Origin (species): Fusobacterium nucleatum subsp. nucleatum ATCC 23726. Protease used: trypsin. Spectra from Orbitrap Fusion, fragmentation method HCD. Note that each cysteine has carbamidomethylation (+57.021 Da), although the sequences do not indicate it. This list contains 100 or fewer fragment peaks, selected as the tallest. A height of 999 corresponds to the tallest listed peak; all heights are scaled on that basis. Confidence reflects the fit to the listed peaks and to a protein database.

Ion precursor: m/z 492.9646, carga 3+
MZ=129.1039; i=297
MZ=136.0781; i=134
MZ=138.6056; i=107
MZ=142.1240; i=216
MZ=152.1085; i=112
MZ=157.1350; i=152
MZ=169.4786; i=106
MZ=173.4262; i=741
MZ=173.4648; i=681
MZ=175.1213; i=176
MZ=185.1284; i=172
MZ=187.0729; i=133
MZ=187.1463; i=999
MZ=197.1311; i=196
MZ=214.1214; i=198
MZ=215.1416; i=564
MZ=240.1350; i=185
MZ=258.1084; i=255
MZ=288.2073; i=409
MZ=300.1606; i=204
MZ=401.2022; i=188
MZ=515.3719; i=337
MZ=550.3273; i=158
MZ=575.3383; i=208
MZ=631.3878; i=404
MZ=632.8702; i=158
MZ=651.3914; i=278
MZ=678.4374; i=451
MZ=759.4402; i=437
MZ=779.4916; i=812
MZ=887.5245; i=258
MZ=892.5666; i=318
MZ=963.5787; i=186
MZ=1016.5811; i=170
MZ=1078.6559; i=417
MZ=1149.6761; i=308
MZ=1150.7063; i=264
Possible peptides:
#1 LTLADALTYIVRK 99%
Formula: C68H117N17O19 | Monoisotopic mass: 1475.8712 Da | Error: +0.5 ppm | Matched intensity: 47% | Bonds covered: 8 of 12 | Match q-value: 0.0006 | Organism: Fusobacterium nucleatum | Measured neutral mass: 1475.872 Da
Peak identities:
mz,ion
129.1039,y1-H2O
136.0781,immonium Y
152.1085,y2++
187.1463,a2
197.1311,b2-H2O
215.1416,b2
300.1606,LAD internal
515.3719,y4
575.3383,y10++
678.4374,y5
779.4916,y6
892.5666,y7
1078.6559,y9
1149.6761,y10